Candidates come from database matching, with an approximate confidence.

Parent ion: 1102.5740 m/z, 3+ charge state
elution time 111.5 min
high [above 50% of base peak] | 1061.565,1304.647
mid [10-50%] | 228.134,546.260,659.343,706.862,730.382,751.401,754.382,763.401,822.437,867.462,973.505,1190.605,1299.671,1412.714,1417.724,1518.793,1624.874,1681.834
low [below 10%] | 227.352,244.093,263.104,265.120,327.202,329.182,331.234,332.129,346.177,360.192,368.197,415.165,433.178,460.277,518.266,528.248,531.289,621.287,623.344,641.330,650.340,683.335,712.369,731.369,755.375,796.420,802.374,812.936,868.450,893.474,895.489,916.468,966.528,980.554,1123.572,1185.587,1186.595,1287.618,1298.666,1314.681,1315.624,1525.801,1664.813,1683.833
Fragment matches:
| m/z | ion |
|---|---|
| 331.234 | y3 |
| 460.277 | y4 |
| 623.344 | y5 |
| 751.401 | y7 |
| 822.437 | y8 |
| 893.474 | y9 |
| 1061.565 | y11 |
| 531.289 | y11++ |
| 1190.605 | y12 |
| 1304.647 | y13 |
| 1417.724 | y14 |
| 1518.793 | y15 |
| 1681.834 | y16 |
| 332.129 | b3 |
| 433.178 | b4 |
| 546.260 | b5 |
| 659.343 | b6 |
| 730.382 | b7 |
| 973.505 | b9 |
| 1185.587 | b11 |
| 1298.666 | b12 |
| 1412.714 | b13 |
| 706.862 | b13++ |
| 1525.801 | b14 |
| 763.401 | b14++ |
| 1624.874 | b15 |
| 812.936 | b15++ |
| 1287.618 | y13-NH3 |
| 1664.813 | y16-NH3 |
| 415.165 | b4-H2O |
| 528.248 | b5-H2O |
| 641.330 | b6-H2O |
| 712.369 | b7-H2O |
| 518.266 | a5 |
| 228.134 | internal-IN |
| 244.093 | internal-NE |
| 265.120 | internal-YT |
| 327.202 | internal-NLV |
| 329.182 | internal-TIN |
| 368.197 | internal-PAAAG |
| 1299.671 | b12 iso1 |
Assignment: AMETLLAKDPDINLVYTINEPAAAGAYEALK
Assignment confidence: 0.99
Monoisotopic mass: 3304.6901 Da; Cleavages seen: 22 of 30; Source protein: Mannose-binding protein / fructose-binding protein / ribose-binding protein (Pden_0505, A1AZC3)

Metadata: The sample is from Paracoccus denitrificans PD1222. Recorded for this sample: strain: PD1222; material: cells; time: mid-exponential phase; extract: SDS lysate, tryptic peptides (SP3). The protease here was trypsin. The instrument in this experiment was Q Exactive.